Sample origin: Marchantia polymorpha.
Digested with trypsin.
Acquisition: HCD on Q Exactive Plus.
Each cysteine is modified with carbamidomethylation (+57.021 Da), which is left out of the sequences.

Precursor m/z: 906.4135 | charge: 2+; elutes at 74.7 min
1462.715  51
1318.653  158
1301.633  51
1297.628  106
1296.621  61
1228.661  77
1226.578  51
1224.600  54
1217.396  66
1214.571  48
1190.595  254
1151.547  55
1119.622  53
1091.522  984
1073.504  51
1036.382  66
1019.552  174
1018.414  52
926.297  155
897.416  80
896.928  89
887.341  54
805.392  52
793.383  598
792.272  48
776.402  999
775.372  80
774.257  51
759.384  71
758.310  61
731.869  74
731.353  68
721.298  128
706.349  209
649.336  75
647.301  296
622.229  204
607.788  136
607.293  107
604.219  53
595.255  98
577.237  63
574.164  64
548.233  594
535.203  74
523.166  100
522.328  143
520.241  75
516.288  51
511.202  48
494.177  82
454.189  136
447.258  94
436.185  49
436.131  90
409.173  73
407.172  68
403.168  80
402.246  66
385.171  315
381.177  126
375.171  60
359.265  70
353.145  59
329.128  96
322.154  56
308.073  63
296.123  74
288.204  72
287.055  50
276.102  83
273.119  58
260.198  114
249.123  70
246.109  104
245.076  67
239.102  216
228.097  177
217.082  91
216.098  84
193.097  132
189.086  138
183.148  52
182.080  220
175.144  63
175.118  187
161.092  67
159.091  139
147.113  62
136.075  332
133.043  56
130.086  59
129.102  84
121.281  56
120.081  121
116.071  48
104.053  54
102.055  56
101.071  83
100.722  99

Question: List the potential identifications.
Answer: {"VSCM[Oxidation]QVWEPYNNLR": "99%"}

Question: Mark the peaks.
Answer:
mz,ion
175.118,y1
288.204,y2
402.246,y3
516.288,y4
776.402,y6
1091.522,y8
1190.595,y9
1318.653,y10
494.177,b4
622.229,b5
721.298,b6
759.384,y6-NH3
1073.504,y8-H2O
1301.633,y10-NH3
329.128,b3-H2O
604.219,b5-H2O
1018.414,b8-H2O
897.416,prec-H2O²⁺
375.171,M[Oxidation]QV internal
436.131,CM[Oxidation]Q internal
523.166,SCM[Oxidation]Q internal
535.203,CM[Oxidation]QV internal
101.071,Imm-Q
102.055,Imm-E
104.053,Imm-M
133.043,Imm-C(cam)
136.075,Imm-Y
159.091,Imm-W

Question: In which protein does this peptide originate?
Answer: Ribulose bisphosphate carboxylase small subunit domain-containing protein (AXG93_136s1100, A0A176W6U3), residues 57 to 70 (not unique: other genes encoding it, 3).

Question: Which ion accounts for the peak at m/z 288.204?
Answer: The ion y2 accounts for m/z 288.204: the last 2 residues (LR), charge 1+.